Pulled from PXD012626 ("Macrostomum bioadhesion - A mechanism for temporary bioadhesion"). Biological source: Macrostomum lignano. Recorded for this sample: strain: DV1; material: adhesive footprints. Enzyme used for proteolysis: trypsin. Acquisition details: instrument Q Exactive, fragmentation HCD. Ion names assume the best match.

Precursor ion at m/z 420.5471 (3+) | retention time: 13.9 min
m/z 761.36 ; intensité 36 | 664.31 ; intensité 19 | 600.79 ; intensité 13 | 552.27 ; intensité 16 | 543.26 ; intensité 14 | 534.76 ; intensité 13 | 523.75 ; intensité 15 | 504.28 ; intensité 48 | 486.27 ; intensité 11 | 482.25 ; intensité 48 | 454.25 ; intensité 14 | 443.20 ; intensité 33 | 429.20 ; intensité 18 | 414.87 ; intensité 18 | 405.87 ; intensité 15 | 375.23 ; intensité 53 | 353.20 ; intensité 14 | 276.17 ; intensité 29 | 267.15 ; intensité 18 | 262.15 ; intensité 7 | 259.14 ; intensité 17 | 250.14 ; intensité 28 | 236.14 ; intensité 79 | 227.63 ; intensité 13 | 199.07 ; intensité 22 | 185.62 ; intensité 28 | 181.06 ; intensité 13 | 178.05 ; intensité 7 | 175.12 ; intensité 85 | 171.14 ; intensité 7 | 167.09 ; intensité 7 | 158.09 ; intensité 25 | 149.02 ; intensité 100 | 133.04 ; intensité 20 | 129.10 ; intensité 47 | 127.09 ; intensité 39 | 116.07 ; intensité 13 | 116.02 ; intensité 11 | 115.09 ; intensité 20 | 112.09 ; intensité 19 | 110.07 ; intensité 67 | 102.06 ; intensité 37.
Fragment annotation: {"immonium E": 102.06, "immonium R-NH3": 112.09, "immonium C(cam)": 133.04, "y1-NH3": 158.09, "y1": 175.12, "b2++": 185.62, "b3++": 250.14, "y2-NH3": 259.14, "y2": 276.17, "b2-NH3": 353.20, "y3": 375.23, "precursor-NH3+++": 414.87, "b6++": 443.20, "b3-NH3": 482.25, "y4-H2O": 486.27, "y4": 504.28, "y8++": 523.75, "b8++": 543.26, "y5": 664.31, "y6": 761.36}
Proposed peptides: {"(+57.02)-RREPC(+57.02)EVTR": "75%"}
Measured neutral mass: 1258.619 Da